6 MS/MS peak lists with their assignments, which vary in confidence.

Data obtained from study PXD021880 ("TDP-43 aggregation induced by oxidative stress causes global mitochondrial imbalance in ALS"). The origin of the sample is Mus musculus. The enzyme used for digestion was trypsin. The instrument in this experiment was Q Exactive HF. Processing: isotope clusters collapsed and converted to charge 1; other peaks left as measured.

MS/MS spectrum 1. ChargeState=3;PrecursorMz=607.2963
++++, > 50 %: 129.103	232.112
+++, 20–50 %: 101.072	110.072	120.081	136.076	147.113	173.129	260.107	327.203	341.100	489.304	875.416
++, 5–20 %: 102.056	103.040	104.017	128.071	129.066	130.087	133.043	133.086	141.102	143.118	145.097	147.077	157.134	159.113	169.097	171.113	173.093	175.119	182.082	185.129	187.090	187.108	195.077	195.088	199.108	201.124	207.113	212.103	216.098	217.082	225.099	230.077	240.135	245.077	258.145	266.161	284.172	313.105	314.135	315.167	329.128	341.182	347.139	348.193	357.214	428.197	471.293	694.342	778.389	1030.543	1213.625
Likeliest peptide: C[Carbamidomethyl]VSVQTDPTDEVP[Oxidation]TKK
Confidence: unlikely, 35%
Could also be: anything else [likely, 65%]
Fragment matches:
imm(Q) 101.072
imm(E) 102.056
y1-H2O 129.103
y1-NH3 130.087
a1 133.043
y1 147.113
a2 232.112
b2 260.107
TDP internal 314.135
SVQ internal 315.167
b3-H2O 329.128
b3 347.139
b4-H2O 428.197
y4-H2O 471.293
y4 489.304
y9 1030.543

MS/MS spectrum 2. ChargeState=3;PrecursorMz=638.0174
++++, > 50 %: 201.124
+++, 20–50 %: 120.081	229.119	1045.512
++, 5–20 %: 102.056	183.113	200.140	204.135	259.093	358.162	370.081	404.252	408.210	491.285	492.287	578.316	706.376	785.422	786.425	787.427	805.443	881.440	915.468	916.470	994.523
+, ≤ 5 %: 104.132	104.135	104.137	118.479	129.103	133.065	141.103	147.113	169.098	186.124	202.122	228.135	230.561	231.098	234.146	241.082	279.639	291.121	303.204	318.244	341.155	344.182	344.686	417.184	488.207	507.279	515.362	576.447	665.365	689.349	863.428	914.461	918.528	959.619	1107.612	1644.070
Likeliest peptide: KPAGPS[Formyl]VSELIVQAVSSSK
Confidence: possible, 40%
Could also be: K[Formyl]PAGPSVSELIVQAVSSSK [unlikely, 25%]; [Formyl]-KPAGPSVSELIVQAVSSSK [unlikely, 15%]; anything else [unlikely, 20%]
Fragment matches for the first candidate:
imm(E) 102.056
y1-H2O 129.103
y1 147.113
b4-NH3(2+) 169.098
y2 234.146
y7-H2O(2+) 344.686
y4 408.210
y5 507.279
y6 578.316
b7 665.365
y7-NH3 689.349
y7 706.376
y8-H2O 787.427
y8 805.443
b9-H2O 863.428
b9 881.440
y9 918.528
b10 994.523
b11 1107.612

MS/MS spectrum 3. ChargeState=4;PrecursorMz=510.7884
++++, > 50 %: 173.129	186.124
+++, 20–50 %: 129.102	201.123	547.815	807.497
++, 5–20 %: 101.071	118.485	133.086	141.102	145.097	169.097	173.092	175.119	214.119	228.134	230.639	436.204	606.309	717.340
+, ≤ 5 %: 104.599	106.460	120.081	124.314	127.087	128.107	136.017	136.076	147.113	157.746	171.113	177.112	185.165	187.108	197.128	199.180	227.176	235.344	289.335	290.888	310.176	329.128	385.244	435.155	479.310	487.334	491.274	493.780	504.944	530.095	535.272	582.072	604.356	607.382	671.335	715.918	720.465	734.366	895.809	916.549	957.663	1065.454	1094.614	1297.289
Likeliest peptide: KKPAGPSVSELIVQAVSSS[Formyl]K
Confidence: unlikely, 15%
Could also be: KKPAGPSVSELIVQAVS[Formyl]SSK [unlikely, 15%]; KKPAGPSVSELIVQAVSS[Formyl]SK [unlikely, 15%]; anything else [possible, 55%]
Fragment matches for the first candidate:
imm(Q) 101.071
b2(2+) 129.102
y1 147.113
y4 436.204
b10(2+) 491.274
y5 535.272
b11(2+) 547.815
b12(2+) 604.356
y6 606.309
y7-NH3 717.340
y7 734.366
b11 1094.614

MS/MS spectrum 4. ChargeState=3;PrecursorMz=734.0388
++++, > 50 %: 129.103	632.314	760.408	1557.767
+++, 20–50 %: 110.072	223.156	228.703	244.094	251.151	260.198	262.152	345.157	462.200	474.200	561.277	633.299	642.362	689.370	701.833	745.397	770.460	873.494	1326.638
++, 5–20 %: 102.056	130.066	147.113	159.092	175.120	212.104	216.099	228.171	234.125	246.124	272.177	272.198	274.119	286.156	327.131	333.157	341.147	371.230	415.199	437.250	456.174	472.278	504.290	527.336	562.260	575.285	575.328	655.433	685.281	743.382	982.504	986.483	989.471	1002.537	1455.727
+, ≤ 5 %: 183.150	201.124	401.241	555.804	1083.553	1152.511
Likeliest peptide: KKVWLDPNETN[Deamidated]EIANANSR
Confidence: possible, 40%
Could also be: anything else [possible, 60%]
Fragment matches:
imm(E) 102.056
b2(2+) 129.103
imm(W) 159.092
y1 175.120
y2 262.152
DPN internal 327.131
PNE internal 341.147
WLD internal 415.199
DPNE internal 456.174
KVWL internal 527.336
b9(2+) 555.804
y5 561.277
y6 632.314
b5 655.433
y7 745.397
b6 770.460
y9 989.471
b12 1455.727

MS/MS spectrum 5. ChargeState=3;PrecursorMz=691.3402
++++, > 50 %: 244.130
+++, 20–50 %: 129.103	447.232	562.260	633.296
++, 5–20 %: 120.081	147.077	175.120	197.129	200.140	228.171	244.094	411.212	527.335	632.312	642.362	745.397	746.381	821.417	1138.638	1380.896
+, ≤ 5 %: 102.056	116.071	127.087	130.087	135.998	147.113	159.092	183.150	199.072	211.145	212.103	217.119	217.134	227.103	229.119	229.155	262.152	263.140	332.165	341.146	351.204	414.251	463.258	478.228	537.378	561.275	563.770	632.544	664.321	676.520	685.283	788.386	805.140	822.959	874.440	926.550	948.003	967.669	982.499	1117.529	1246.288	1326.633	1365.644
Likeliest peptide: KVWLDPNETNEIAN[Deamidated]ANSR
Confidence: likely, 65%
Could also be: KVWLDPNETN[Deamidated]EIANANSR [unlikely, 30%]
Fragment matches for the first candidate:
imm(E) 102.056
imm(W) 159.092
y1 175.120
b2-NH3 211.145
b2 228.171
y2 262.152
PNE internal 341.146
b3 414.251
y4 447.232
b4 527.335
y5 562.260
y6 633.296
b5 642.362
PNETNE internal 685.283
y7 746.381
b8 982.499
b11 1326.633

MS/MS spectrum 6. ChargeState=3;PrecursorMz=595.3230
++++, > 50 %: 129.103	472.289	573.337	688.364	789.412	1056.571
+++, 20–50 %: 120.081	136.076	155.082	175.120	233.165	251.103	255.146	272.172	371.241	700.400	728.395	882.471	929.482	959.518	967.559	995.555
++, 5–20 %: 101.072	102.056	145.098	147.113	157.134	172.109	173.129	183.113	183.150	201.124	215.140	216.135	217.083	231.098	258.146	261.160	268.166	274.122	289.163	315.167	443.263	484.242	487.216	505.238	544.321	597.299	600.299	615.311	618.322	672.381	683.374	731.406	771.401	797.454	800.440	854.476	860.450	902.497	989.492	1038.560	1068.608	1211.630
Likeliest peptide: KGEKD[Carbamidomethyl]IPGLTDTTVPR
Confidence: possible, 55%
Could also be: KGEK[Carbamidomethyl]DIPGLTDTTVPR [unlikely, 15%]; anything else [unlikely, 30%]
Fragment matches for the first candidate:
imm(E) 102.056
PG internal 155.082
TV-CO internal 173.129
y1 175.120
TV-H2O internal 183.113
TV internal 201.124
LT internal 215.140
TD internal 217.083
y2-NH3 255.146
EK internal 258.146
IPG internal 268.166
y2 272.172
b3 315.167
y3 371.241
b4 443.263
y4 472.289
PGLTD internal 484.242
GEKD[Carbamidomethyl] internal 487.216
y5 573.337
b5-H2O 597.299
b5 615.311
y6 688.364
a6 700.400
b6 728.395
y7-H2O 771.401
y7 789.412
a8 854.476
b8 882.471
y8 902.497
y9 959.518
a9 967.559
b9 995.555
y10-H2O 1038.560
y10 1056.571
b11 1211.630